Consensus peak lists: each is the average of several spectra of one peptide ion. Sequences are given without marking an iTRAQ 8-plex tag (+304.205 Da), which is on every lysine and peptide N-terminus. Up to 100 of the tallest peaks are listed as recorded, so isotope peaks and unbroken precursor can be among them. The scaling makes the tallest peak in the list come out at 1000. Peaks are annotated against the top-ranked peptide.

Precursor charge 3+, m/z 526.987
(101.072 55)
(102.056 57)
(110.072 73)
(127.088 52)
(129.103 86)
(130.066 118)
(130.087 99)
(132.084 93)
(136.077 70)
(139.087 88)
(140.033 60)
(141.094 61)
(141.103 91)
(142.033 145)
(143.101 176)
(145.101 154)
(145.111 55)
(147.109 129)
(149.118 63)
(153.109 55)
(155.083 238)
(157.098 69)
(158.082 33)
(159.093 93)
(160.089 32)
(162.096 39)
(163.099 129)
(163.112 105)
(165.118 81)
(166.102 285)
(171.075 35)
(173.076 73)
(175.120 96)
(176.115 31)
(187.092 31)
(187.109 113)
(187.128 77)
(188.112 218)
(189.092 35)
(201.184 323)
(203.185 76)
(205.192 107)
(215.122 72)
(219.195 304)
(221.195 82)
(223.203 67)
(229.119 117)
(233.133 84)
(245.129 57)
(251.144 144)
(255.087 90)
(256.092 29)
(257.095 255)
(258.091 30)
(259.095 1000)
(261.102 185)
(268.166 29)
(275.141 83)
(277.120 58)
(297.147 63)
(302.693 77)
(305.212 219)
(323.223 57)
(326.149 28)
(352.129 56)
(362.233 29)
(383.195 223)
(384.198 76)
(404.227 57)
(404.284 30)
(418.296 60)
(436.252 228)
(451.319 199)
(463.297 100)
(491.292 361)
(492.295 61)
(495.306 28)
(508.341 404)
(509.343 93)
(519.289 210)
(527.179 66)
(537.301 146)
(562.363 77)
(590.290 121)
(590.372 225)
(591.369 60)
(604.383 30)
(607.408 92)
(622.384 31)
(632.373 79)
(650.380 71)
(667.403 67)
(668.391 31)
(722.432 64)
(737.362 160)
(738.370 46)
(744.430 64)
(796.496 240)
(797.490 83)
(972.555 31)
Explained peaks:
| m/z | ion |
|---|---|
| 451.32 | y1 +K |
| 508.34 | y2 +G |
| 607.41 | y3 +V |
| 722.43 | y4 +D |
| 495.31 | y7(2+) +PGL |
| 491.29 | b1 +W |
| 590.37 | b2 +V |
| 744.43 | b4 +PG |
| 972.56 | b6 +LD |
| 463.30 | a1 |
| 562.36 | a2 |
| 159.09 | imm(W) |
| 305.21 | whole tag |
| 492.30 | b1 iso1 |
| 509.34 | y2 iso1 |
| 591.37 | b2 iso1 |
ID: WVPGLDVGK
How sure: confident
Competing matches: -
Modifications: only the fixed ones | Theoretical neutral mass: 1577.9391 Da | Order not fixed by the main ion series: P3-G4

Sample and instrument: Source species: Escherichia coli. Fragmentation = HCD.